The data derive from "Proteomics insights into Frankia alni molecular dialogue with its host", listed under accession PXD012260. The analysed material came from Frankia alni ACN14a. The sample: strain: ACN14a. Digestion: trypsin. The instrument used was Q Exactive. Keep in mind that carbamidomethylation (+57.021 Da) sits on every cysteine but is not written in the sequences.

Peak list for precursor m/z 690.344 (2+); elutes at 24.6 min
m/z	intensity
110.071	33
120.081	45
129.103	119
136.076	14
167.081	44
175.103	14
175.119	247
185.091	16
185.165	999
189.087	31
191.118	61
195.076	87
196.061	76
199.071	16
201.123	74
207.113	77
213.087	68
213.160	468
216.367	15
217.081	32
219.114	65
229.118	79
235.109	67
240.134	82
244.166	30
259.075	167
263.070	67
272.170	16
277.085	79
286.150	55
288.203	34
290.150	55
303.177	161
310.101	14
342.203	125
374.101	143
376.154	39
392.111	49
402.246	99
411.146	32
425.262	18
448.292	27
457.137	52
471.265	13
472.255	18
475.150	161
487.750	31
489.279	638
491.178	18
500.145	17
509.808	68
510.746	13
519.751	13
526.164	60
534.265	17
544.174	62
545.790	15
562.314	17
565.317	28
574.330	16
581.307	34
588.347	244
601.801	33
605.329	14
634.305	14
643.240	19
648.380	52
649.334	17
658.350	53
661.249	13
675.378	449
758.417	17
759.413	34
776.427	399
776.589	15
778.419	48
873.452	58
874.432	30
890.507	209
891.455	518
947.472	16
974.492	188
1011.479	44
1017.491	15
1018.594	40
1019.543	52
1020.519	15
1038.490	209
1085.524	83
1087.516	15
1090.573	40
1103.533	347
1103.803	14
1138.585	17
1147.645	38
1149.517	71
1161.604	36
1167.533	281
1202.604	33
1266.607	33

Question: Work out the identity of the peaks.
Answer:
ion	m/z
y1 +R	175.119
y2 +Q	303.177
y3 +V	402.246
y4 +S	489.279
y5 +V	588.347
y6 +S	675.378
y7 +T	776.427
y8 +D	891.455
y9 +M[Oxidation]	1038.490
y9^2+	519.751
y10 +E	1167.533
y11 +V	1266.607
b2 +IV	213.160
b3 +E	342.203
y2-NH3	286.150
y4-H2O	471.265
y4-NH3	472.255
y6-NH3	658.350
y7-H2O	758.417
y8-NH3	874.432
y9-CH4SO	974.492
y9-CH4SO^2+	487.750
y9-H2O^2+	510.746
y10-CH4SO	1103.533
y10-H2O	1149.517
y11-CH4SO	1202.604
a2	185.165
internal TS	189.087
internal DT-H2O	199.071
internal VE-CO	201.123
internal DT	217.081
internal VE	229.118
internal EM[Oxidation]-H2O	259.075
internal M[Oxidation]D	263.070
internal EM[Oxidation]	277.085
internal EM[Oxidation]D-H2O	374.101
internal VEM[Oxidation]	376.154
internal EM[Oxidation]D	392.111
internal VEM[Oxidation]D	491.178

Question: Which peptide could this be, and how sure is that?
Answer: IVEM[Oxidation]DTSVSVQR
Confidence in the match: high, 99%
Alternative assignments: -
Apparently also in the isolation window: AFAAELSQHHIR [z=2] - b2 219.114, y2 288.203, b3 290.150, y3 425.262, y8 1019.543, y9 1090.573